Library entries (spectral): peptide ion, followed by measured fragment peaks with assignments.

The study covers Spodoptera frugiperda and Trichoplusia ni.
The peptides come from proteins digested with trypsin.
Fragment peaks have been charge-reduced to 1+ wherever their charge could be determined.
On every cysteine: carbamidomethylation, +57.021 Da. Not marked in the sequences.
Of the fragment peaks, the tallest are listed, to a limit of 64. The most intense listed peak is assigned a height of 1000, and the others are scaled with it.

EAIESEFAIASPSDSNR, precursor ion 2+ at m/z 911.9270
110.071 263
120.081 276 <imm(F)>
129.102 279
130.086 128
136.075 238
147.113 190
159.077 98 <internal AS>
169.097 113
173.092 92 <a2>
175.119 435 <y1>
183.055 148
183.113 174
185.128 75 <internal AI>
187.071 97
187.144 99
197.128 99
201.087 427 <b2>
201.123 700
211.107 92
213.087 103
215.139 208 <internal IE-CO>
217.081 83 <internal ES>
226.118 96
229.118 417
230.115 102
243.133 209 <internal IE>
254.148 92
268.165 111
296.160 189 <b3-H2O>
302.098 215
304.161 114
314.171 140 <b3>
324.154 84
328.112 106
329.160 79
348.156 82 <internal EFA>
364.149 80 <internal SEF>
376.193 433 <y3>
387.190 86
399.150 74
417.168 76
425.198 122
430.215 80
433.205 81
546.211 82
641.274 74 <b6-H2O>
659.293 101 <b6>
675.305 667 <y6>
729.339 224
762.336 688 <y7>
793.341 153
816.368 148
833.373 1000 <y8>
946.458 545 <y9>
973.508 152
1017.495 540 <y10>
1164.563 424 <y11>
1293.609 161 <y12>
1335.614 138
1380.637 344 <y13>
1432.668 322
1496.674 224
1509.674 145 <y14>
1824.884 217
Probability: 99%

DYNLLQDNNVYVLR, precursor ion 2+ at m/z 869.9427
110.072 201
120.081 260
129.102 170
130.087 101
131.118 69
133.086 112
136.076 312 <imm(Y)>
147.113 163
169.134 84
171.113 62
175.119 531 <y1>
180.102 222
181.096 98
183.113 77
185.165 74
187.108 58
197.128 100
199.108 61
200.139 260 <internal NL-CO>
201.124 78
215.102 76
215.139 80
227.103 72
228.134 136 <internal NL>
229.118 75
231.114 103
242.151 59 <internal LQ>
244.095 59 <internal QD>
248.139 79
251.103 783 <a2>
253.092 119
261.125 95
271.173 87
278.114 120 <internal YN>
279.097 545 <b2>
288.203 261 <y2>
298.140 60
314.170 66
341.217 87 <internal NLL>
365.149 69 <a3>
375.131 73 <b3-H2O>
387.272 139 <y3>
393.141 883 <b3>
398.176 59
425.263 89
478.231 70 <a4>
506.226 256 <b4>
550.336 275 <y4>
574.289 72
649.406 68 <y5>
763.450 78 <y6>
860.466 64 <y7-NH3>
877.490 449 <y7>
942.531 64
992.516 496 <y8>
1072.459 73
1102.572 71 <y9-H2O>
1103.551 286 <y9-NH3>
1120.575 1000 <y9>
1233.658 718 <y10>
1235.650 75
1243.640 62
1346.748 83 <y11>
1414.711 58
Probability: 99%